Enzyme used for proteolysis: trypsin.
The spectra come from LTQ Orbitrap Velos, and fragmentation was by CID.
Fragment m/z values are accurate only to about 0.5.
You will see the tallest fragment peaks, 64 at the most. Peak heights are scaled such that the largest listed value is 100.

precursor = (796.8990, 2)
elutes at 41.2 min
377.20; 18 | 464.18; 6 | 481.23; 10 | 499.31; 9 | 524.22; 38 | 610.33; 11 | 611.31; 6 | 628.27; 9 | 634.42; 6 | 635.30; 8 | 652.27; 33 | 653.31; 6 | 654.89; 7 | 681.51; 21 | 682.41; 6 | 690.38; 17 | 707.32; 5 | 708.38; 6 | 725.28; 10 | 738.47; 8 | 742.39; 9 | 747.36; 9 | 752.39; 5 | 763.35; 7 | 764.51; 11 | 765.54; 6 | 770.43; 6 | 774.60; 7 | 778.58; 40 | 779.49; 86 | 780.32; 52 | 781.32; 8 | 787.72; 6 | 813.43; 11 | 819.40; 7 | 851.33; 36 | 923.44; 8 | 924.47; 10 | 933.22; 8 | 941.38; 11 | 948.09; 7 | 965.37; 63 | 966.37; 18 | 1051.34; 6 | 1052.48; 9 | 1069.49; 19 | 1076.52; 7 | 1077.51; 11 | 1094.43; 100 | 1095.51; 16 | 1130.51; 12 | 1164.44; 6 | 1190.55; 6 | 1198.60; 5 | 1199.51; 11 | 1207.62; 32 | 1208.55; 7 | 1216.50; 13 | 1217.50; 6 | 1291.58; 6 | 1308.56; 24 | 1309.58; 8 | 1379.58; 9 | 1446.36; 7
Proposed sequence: VNATLENAQQFTEK (0.99)
PTMs: none | Molecular formula: C68H109N19O25 | Error: -0.5 ppm | Bond coverage: 11 of 13 | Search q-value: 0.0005 | Neutral mass: 1591.783 Da | Order not fixed by the main ion series: T12-K14
Ion assignments:
- 377.20: y3
- 524.22: y4
- 652.27: y5
- 851.33: y7
- 965.37: y8
- 1094.43: y9
- 1207.62: y10
- 1308.56: y11
- 654.89: y11(2+)
- 1379.58: y12
- 690.38: y12(2+)
- 747.36: y13(2+)
- 499.31: b5
- 628.27: b6
- 742.39: b7
- 813.43: b8
- 941.38: b9
- 1069.49: b10
- 1216.50: b11
- 635.30: y5-NH3
- 763.35: y6-NH3
- 1076.52: y9-H2O
- 1077.51: y9-NH3
- 1190.55: y10-NH3
- 1291.58: y11-NH3
- 681.51: y12-H2O(2+)
- 481.23: b5-H2O
- 610.33: b6-H2O
- 725.28: b7-NH3
- 923.44: b9-H2O
- 924.47: b9-NH3
- 1051.34: b10-H2O
- 1052.48: b10-NH3
- 1198.60: b11-H2O
- 1199.51: b11-NH3
- 653.31: y5 13C
- 966.37: y8 13C
- 1095.51: y9 13C
- 1208.55: y10 13C
- 1217.50: b11 13C
- 1309.58: y11 13C